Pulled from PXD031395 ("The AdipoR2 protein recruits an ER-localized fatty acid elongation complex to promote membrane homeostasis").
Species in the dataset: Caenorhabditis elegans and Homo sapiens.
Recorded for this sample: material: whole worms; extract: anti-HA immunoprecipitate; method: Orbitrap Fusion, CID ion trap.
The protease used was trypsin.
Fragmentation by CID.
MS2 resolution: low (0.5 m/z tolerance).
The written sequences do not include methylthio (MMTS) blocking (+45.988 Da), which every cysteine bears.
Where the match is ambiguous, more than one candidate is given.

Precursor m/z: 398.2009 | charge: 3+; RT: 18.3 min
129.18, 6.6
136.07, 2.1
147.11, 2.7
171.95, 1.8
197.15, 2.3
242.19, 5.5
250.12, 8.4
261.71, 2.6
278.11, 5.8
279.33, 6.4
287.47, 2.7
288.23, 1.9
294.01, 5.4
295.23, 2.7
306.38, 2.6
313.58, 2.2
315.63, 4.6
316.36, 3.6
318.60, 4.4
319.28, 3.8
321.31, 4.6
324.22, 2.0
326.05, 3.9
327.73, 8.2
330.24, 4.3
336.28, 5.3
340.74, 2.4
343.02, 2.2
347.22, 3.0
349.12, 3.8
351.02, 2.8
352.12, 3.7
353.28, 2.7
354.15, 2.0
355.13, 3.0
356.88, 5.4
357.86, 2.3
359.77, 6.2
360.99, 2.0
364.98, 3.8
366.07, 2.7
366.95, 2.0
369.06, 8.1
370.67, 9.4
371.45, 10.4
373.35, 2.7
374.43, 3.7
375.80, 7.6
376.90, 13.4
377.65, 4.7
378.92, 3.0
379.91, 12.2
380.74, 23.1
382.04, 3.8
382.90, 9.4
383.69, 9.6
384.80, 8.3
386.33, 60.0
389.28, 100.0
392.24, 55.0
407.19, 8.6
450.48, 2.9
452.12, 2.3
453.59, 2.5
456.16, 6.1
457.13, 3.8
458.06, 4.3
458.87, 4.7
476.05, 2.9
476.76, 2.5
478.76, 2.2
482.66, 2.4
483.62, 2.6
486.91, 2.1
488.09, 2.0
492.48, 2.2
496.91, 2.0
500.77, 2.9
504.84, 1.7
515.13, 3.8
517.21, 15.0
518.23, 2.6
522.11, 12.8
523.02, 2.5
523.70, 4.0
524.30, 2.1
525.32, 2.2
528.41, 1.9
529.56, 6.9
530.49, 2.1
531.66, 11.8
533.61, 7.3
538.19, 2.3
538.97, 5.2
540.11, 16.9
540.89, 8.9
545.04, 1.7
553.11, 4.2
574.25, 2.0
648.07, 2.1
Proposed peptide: LKEEGNDLM(ox)K, very strong
Modifications: oxidation on M9; Intensity explained: 28%; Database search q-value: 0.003; Source protein: SGTA homodimerisation domain-containing protein (sgt-1, Q21746); Species: Caenorhabditis elegans; Observed mass: 1191.581 Da; Order not fixed by the main ion series: L1-K2, E3-N6, L8-M9
Ion assignments: y1 (147.11), b2 (242.19), y3-18 (389.28), precursor-18^3 (392.24), y3 (407.19), y4 (522.11), y4+i (523.02)